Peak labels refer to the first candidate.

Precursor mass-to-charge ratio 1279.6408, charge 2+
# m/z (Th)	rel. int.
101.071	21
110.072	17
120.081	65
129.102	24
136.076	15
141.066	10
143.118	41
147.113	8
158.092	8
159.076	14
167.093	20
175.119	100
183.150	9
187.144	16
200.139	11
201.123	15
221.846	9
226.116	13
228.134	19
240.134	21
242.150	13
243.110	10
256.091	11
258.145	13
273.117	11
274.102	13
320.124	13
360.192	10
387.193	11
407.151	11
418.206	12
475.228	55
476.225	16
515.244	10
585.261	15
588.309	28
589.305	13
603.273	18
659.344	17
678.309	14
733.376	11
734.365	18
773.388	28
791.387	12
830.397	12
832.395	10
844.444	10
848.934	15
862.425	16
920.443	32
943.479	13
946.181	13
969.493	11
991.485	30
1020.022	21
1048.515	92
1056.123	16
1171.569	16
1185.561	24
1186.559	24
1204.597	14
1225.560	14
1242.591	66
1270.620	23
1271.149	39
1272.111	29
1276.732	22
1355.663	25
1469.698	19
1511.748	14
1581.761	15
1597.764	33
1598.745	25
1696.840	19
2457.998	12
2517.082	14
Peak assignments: 101.071 [imm. Q]; 110.072 [imm. H]; 120.081 [imm. F]; 158.092 [y_1-NH3]; 175.119 [y_1]; 200.139 [int(QV-CO)]; 201.123 [b_2]; 228.134 [int(QV)]; 242.150 [int(LQ)]; 256.091 [int(GDT-H2O)]; 273.117 [y_2-NH3]; 274.102 [int(GDT)]; 320.124 [int(FGD)]; 387.193 [b_4-H2O]; 418.206 [y_4]; 475.228 [y_5]; 588.309 [y_6]; 603.273 [b_6-H2O]; 659.344 [y_7]; 734.365 [b_7]; 773.388 [y_8]; 848.934 [y_16++]; 862.425 [b_8]; 920.443 [y_9]; 943.479 [b_9-H2O]; 969.493 [y_18++]; 991.485 [y_10]; 1020.022 [y_19++]; 1048.515 [y_11]; 1185.561 [b_11-H2O]; 1186.559 [b_11-NH3]; 1225.560 [y_12-NH3]; 1242.591 [y_12]; 1270.620 [parent-H2O++]; 1271.149 [parent-NH3++]; 1355.663 [y_13]; 1469.698 [y_14]; 1597.764 [y_15]; 1696.840 [y_16]
Best match: LSFGDTLQVQNIH[Carbamidomethyl]GAFNALGGADR, 0.75; alternatively other, 0.25

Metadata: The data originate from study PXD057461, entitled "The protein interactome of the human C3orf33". Sample from Homo sapiens. Sample details: strain: U2OS; material: cells; genotype: stable expression of 3xFlag-tagged C3orf33; treatment: anti-Flag affinity purification; medium: DMEM high glucose with 10% FBS; extract: anti-Flag bead eluate (3xFlag peptide competition). enzyme=trypsin. Instrument of acquisition: Q Exactive.